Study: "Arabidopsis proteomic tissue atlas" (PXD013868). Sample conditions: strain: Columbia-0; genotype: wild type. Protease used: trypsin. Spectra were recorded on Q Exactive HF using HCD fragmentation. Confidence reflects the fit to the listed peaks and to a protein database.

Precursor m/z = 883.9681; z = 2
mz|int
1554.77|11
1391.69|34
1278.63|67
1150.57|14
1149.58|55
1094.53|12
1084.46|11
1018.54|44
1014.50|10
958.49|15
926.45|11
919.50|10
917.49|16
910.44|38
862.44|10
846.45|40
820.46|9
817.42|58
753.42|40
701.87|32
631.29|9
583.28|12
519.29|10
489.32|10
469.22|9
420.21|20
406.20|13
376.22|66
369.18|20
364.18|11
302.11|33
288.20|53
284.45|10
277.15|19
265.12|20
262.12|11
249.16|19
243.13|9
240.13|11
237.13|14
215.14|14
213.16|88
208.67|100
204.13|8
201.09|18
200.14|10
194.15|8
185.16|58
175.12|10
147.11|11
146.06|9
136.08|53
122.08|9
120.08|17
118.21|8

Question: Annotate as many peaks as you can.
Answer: 147.11 y1; 204.13 y2; 420.21 y4; 846.45 y8; 917.49 y9; 1018.54 y10; 1149.58 y11; 1278.63 y12; 1391.69 y13; 1554.77 y14; 213.16 b2; 376.22 b3; 631.29 y12-NH3(2+); 185.16 a2; 201.09 internal-AE; 215.14 internal-LE-CO; 243.13 internal-LE; 249.16 internal-YL-CO; 277.15 internal-YL; 406.20 internal-YLE; 136.08 immonium Y

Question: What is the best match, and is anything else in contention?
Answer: IVYLEMTAAEILSEGK
Match confidence: 99%

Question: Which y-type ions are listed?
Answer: y1, y2, y4, y8, y9, y10, y11, y12, y13 and y14.

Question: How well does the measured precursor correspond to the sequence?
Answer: Error in ppm: +2.5 (calculated m/z 883.9659).

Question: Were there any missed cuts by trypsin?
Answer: No missed sites.

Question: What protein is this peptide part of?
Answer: Probable ubiquitin conjugation factor E4 (PUB1, Q9LF41), residues 36 to 51 (not unique: other genes encoding it, 3).